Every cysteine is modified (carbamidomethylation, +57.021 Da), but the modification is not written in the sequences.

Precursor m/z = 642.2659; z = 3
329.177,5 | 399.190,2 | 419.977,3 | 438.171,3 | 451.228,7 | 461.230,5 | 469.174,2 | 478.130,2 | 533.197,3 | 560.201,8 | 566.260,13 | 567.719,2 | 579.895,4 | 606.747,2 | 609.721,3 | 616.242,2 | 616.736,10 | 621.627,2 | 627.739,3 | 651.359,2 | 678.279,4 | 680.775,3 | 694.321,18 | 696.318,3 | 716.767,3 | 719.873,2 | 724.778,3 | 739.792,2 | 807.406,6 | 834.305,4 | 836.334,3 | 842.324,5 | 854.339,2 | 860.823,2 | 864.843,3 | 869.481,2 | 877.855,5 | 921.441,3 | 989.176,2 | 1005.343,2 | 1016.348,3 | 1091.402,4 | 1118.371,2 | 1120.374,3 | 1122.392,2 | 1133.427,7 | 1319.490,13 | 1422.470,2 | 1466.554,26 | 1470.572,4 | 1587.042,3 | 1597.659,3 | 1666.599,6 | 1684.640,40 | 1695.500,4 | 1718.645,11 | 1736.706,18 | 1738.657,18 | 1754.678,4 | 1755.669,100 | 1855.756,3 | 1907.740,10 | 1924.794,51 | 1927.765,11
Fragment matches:
451.23 → y3
566.26 → y4
694.32 → y5
807.41 → y6
921.44 → y7
461.23 → y7 2+
842.32 → y14 2+
1754.68 → y15
877.86 → y15 2+
329.18 → b4
1118.37 → b11
724.78 → y12-NH3 2+
1666.60 → y14-NH3
1924.79 → precursor
Peptide candidates:
* AVASMFGESANLQDFER with an iron(III) ion in place of three protons (+52.911 Da); the site is not settled - 0.90
Species: Flavobacterium johnsoniae
Measured neutral mass: 1923.776 Da

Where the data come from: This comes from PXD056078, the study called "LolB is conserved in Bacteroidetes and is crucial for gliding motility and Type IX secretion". Sample organism: Flavobacterium johnsoniae. For digestion, trypsin was used. What were the spectra measured on? timsTOF Pro.